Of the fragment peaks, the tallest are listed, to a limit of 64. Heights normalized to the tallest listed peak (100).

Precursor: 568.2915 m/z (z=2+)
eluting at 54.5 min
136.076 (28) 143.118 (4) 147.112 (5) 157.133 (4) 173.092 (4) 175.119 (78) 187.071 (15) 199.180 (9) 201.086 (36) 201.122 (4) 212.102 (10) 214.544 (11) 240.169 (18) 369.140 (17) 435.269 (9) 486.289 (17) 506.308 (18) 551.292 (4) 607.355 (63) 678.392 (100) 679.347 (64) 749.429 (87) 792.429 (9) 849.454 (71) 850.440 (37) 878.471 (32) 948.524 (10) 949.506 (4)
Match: EGAEAATALFR 99%
Elemental formula: C49H78N14O17 | Precursor error: +1.3 ppm | Matched intensity: 60% | Cleavages seen: 8 of 10 | Residues the ladder does not order: E1-G2, L9-F10
Identified fragments:
mz,ion
678.39,y6
749.43,y7
175.12,y1
607.36,y5
201.09,int(AE)
878.47,y8
506.31,y4
369.14,b4-H2O
187.07,b2
435.27,y3
173.09,int(AT)
949.51,y9

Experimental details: Sample details: organism: Homo sapiens (ancient); material: dental calculus; extract: demineralized, SP3 protein extraction. The proteins were cleaved with trypsin. The mass spectrometer was Q Exactive.